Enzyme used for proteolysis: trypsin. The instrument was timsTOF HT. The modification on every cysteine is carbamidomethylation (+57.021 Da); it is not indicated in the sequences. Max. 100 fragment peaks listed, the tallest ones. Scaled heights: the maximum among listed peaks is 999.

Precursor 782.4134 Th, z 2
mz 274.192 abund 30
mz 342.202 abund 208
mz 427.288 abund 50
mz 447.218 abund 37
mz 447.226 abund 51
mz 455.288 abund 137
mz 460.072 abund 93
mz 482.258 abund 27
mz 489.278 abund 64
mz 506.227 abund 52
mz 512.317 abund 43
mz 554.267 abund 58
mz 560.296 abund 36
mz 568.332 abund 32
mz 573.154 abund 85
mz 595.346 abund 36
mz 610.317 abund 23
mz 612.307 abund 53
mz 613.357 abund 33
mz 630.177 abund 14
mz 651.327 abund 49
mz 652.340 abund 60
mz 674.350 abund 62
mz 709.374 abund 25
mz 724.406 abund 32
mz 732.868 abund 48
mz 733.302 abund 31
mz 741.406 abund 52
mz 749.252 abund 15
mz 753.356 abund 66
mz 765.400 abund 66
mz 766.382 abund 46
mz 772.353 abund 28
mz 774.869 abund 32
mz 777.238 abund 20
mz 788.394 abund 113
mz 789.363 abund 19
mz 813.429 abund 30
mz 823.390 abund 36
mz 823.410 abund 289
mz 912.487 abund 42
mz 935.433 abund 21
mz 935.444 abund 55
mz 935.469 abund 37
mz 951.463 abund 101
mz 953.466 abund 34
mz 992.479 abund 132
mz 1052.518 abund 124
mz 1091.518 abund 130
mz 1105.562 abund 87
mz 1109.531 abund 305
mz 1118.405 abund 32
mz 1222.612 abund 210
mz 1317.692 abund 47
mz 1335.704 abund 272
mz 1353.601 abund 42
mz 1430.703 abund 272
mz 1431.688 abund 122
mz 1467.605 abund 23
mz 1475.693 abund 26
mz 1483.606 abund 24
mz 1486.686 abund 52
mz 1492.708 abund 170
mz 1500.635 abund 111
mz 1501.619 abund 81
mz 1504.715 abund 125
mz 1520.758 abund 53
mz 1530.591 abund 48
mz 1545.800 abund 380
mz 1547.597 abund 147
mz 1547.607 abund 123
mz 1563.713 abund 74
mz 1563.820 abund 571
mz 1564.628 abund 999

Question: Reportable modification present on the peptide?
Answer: No, none.

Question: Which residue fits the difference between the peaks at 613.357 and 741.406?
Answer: The gap comes to 128.049. The residue that fits is glutamine (Q), residue mass 128.059.

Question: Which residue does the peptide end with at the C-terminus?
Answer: Arginine (R).

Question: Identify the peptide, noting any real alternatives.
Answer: VELLGTQGNYSQVR - 99%

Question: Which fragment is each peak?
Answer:
- y2, 274.192
- y4, 489.278
- y5, 652.340
- y6, 766.382
- y7, 823.410
- y8, 951.463
- y9, 1052.518
- y10, 1109.531
- y11, 1222.612
- y12, 1335.704
- y13 2+, 732.868
- b3, 342.202
- b4, 455.288
- b5, 512.317
- b6, 613.357
- b7, 741.406
- b9, 912.487
- y10-H2O, 1091.518
- y12-H2O, 1317.692
- b6-H2O, 595.346
- parent, 1563.820

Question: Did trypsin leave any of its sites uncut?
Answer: Missed cleavages: none.

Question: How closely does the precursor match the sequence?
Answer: The deviation from the calculated m/z of 782.4099 is +4.5 ppm.